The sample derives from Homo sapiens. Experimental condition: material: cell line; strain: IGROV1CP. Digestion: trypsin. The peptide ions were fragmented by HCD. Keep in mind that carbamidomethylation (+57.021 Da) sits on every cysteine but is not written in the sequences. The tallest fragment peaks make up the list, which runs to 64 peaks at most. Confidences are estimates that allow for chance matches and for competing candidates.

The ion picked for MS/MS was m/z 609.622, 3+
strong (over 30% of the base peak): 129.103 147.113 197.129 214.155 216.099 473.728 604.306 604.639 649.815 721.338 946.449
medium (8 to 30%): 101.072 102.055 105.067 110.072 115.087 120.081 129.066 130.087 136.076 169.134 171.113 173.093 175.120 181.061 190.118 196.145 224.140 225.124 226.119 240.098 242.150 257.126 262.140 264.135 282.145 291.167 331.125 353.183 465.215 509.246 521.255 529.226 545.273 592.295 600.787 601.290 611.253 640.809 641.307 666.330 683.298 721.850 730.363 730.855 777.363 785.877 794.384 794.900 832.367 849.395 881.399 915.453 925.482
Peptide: SQDPTPPSAPQEATEGSK - 0.99
Explained intensity: 49%; From protein: Serine/threonine-protein phosphatase 6 regulatory subunit 1 (PPP6R1, Q9UPN7); Location: 770-787; Taxon: Homo sapiens; Neutral mass: 1825.844 Da
Fragment assignments: Imm-Q = 101.072; Imm-E = 102.055; y1-H2O+ = 129.103; y1-NH3+ = 130.087; y1+ = 147.113; b2+ = 216.099; int PPS-H2O = 264.135; int PPS = 282.145; y3+ = 291.167; b3+ = 331.125; int PPSA = 353.183; y9-NH3++ = 465.215; y9++ = 473.728; y10++ = 509.246; y5+ = 521.255; b5+ = 529.226; y6+ = 592.295; y12++ = 601.290; y13-H2O++ = 640.809; y13-NH3++ = 641.307; y13++ = 649.815; y7+ = 721.338; y8-NH3+ = 832.367; y8+ = 849.395; b9+ = 881.399; y9+ = 946.449